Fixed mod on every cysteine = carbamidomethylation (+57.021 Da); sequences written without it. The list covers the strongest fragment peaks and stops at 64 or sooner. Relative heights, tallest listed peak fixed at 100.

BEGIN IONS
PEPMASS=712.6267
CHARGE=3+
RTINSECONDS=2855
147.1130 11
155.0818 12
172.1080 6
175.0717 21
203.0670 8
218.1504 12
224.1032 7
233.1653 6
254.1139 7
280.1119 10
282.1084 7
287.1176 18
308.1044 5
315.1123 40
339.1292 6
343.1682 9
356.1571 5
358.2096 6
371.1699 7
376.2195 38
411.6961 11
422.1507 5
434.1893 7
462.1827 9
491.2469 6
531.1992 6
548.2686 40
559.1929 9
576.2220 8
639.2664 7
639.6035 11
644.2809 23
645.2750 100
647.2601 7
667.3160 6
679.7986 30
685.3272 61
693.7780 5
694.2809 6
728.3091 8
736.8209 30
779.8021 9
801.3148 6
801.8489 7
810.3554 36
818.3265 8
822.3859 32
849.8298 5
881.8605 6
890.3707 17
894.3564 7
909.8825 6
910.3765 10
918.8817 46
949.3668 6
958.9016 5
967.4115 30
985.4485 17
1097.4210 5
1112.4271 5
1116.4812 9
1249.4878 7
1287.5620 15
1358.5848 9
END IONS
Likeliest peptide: DSPGCFNAGNMYHHGDGATK
Probability: 99%
Other contenders: none
PTMs: only the fixed ones; Molecular formula: C88H126N28O31S2; Cleavages seen: 15 of 19; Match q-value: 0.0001; Species: Helicobacter pylori; Measured neutral mass: 2134.858 Da; Residues the ladder does not order: D1-S2, G9-N10, G17-T19
Annotation:
  645.2750 y18 3+
  685.3272 y7
  918.8817 y17 2+
  315.1123 internal PGC
  548.2686 y6
  376.2195 y4
  810.3554 y15 2+
  822.3859 y8
  736.8209 y14 2+
  679.7986 y13 2+
  967.4115 y18 2+
  644.2809 y12 2+
  175.0717 a2
  985.4485 y9
  890.3707 y16 2+
  1287.5620 y12
  155.0818 internal PG
  411.6961 y8 2+
  147.1130 y1
  910.3765 y17-NH3 2+
  280.1119 internal CF-CO
  1116.4812 y10
  462.1827 internal PGCF
  1358.5848 y13
  343.1682 y7 2+
  576.2220 internal PGCFN
  728.3091 y14-NH3 2+
  203.0670 b2
  647.2601 internal PGCFNA
  282.1084 b3-H2O
  801.8489 y15-NH3 2+
  358.2096 y4-H2O
  339.1292 b4-H2O
  881.8605 y16-NH3 2+
  667.3160 y7-H2O
  909.8825 y17-H2O 2+
  491.2469 y5
  308.1044 internal CF
  958.9016 y18-NH3 2+
  422.1507 internal CFN

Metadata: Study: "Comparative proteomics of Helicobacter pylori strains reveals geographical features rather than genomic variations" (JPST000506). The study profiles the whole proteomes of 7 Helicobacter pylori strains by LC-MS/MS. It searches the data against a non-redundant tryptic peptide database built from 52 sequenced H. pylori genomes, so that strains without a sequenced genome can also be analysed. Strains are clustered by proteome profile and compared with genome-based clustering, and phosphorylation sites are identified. Sample conditions: organism: Helicobacter pylori. Protease: trypsin.